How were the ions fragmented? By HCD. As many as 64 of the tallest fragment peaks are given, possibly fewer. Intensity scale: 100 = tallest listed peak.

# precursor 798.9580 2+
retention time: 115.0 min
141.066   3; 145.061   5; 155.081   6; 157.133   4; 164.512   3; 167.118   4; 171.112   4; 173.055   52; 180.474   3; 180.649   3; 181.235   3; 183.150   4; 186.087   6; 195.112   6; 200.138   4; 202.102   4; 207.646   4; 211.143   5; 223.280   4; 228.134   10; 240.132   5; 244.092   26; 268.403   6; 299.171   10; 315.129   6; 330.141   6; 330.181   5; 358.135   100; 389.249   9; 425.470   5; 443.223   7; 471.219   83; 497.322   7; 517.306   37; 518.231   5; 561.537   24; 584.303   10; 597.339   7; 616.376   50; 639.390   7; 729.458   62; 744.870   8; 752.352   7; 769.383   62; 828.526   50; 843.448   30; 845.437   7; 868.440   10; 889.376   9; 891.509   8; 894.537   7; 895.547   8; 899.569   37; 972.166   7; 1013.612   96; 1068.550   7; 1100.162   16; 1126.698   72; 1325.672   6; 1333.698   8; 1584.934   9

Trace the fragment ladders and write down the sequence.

The precursor's neutral mass is 1595.901 Da, given m/z 798.9580 and charge 2+.

We read the y series from the C-terminus, starting from water plus a proton (19.018):
y? 389.249: +370.231 = a gap (residues unknown)
y? 517.306: +128.057 = Q
y? 616.376: +99.070 = V
y? 729.458: +113.082 = L/I
y? 828.526: +99.068 = V
y? 899.569: +71.043 = A
y? 1013.612: +114.043 = N
y? 1126.698: +113.086 = L/I
Remaining mass between the last y ion and MH+: 470.21 = a gap (residues unknown)

b ions in order from the N-terminus, measured from a proton (1.007):
b? 173.055: +172.048 = a gap, perhaps D + G
b? 244.092: +71.037 = A
b? 358.135: +114.043 = N
b? 471.219: +113.084 = L/I
b? 584.303: +113.084 = L/I
b? 769.383: +185.080 = a gap, perhaps A + N, or G + Q

Sequence with mass gaps: [172.048 Da]ANLLNAVLVQ[370.231 Da]. Mass does not tell L from I, so L stands for either.

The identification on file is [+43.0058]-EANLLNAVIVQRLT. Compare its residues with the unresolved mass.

[+43.0058]-E weighs 172.048, for the gap of 172.048.
RLT weighs 370.233, for the gap of 370.231.
The whole peptide comes to 1595.900 Da, against 1595.901 measured.

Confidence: confident
Fragment matches: 145.061 [a(1)] | 171.112 [int(AV)] | 173.055 [b(1)] | 186.087 [int(AN)] | 200.138 [int(NL-CO)] | 228.134 [int(NL)] | 244.092 [b(2)] | 299.171 [int(ANL)] | 330.141 [a(3)] | 358.135 [b(3)] | 389.249 [y(3)] | 443.223 [a(4)] | 471.219 [b(4)] | 497.322 [int(IVQR)] | 517.306 [y(4)] | 584.303 [b(5)] | 616.376 [y(5)] | 729.458 [y(6)] | 752.352 [b(7)-NH3] | 769.383 [b(7)] | 828.526 [y(7)] | 899.569 [y(8)] | 1013.612 [y(9)] | 1126.698 [y(10)]